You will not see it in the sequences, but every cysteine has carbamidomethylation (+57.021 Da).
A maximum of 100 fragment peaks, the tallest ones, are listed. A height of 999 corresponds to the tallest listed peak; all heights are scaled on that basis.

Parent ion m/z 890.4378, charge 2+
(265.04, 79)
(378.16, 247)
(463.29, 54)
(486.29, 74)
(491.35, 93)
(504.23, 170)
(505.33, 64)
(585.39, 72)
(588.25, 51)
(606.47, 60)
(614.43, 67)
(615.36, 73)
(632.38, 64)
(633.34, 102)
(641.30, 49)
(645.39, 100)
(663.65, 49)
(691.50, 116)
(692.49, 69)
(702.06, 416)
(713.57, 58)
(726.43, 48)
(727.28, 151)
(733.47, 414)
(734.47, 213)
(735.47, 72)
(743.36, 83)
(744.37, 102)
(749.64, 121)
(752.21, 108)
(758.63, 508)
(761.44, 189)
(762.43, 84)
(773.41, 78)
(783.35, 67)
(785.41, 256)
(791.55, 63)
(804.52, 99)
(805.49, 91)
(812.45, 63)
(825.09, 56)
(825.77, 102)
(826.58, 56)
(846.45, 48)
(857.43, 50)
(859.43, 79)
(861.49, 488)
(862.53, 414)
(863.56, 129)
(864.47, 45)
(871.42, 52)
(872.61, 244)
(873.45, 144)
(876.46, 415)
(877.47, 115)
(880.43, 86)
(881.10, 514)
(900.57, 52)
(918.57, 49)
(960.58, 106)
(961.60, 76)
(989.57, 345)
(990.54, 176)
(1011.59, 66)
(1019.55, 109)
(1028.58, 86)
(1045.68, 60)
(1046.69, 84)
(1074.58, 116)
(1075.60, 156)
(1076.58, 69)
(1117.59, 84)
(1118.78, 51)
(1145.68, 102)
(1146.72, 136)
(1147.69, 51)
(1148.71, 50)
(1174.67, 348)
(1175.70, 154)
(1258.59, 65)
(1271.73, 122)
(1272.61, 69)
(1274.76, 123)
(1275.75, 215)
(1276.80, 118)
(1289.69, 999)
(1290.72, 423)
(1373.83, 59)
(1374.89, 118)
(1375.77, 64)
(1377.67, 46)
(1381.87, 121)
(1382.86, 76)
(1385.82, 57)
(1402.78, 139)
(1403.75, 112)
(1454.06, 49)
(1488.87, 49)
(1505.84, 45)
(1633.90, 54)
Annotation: 504.23 is y4 | 632.38 is y5 +Q | 761.44 is y6 +E | 876.46 is y7 +D | 989.57 is y8 +L | 1117.59 is y9 +Q | 1174.67 is y10 +G | 1289.69 is y11 +N(deam) | 1402.78 is y12 +I | 702.06 is y12^2+ | 758.63 is y13^2+ +L | 265.04 is b2 +TY | 378.16 is b3 +L | 491.35 is b4 +I | 606.47 is b5 +N(deam) | 791.55 is b7 +GQ | 1019.55 is b9 +LD | 1377.67 is b12 +EQT | 1505.84 is b13 +Q | 1633.90 is b14 +Q | 614.43 is y5-H2O | 615.36 is y5-NH3 | 743.36 is y6-H2O | 744.37 is y6-NH3 | 859.43 is y7-NH3 | 1271.73 is y11-H2O | 1385.82 is y12-NH3 | 749.64 is y13-H2O^2+ | 645.39 is b6-H2O | 773.41 is b7-H2O | 1258.59 is b11-H2O | 1488.87 is b13-NH3 | 463.29 is a4 | 881.10 is parent-H2O^2+ | 505.33 is y4 iso1 | 762.43 is y6 iso1 | 877.47 is y7 iso1 | 990.54 is y8 iso1 | 1118.78 is y9 iso1 | 1175.70 is y10 iso1 | 1290.72 is y11 iso1 | 1403.75 is y12 iso1
Candidates:
  TYLIN(deam)GQLDEQTQQK, almost certain
Precursor error: -4.3 ppm | Share of listed intensity explained: 53% | Bond coverage: 13 of 14 | From protein: Ribonuclease R (rnr, A0A7V9Z7X9) | Position in protein: 573-587 | Organism: Thermaerobacillus caldiproteolyticus | Order taken from the database: T1-Y2

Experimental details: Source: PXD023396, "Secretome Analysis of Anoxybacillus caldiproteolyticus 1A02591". Species of origin: Thermaerobacillus caldiproteolyticus. The sample: strain: 1A02591; material: culture supernatant (secretome); medium: casein medium (0.3% casein, 0.2% yeast extract, artificial seawater, pH 7.5); time: 12 h growth at 55°C; extract: TCA/acetone precipitated proteins, trypsin digest; genome: JAEILW000000000. The sample was digested using trypsin. The instrument in this experiment was LTQ Orbitrap Elite; ions were fragmented by CID. MS2 resolution: low (0.5 m/z tolerance).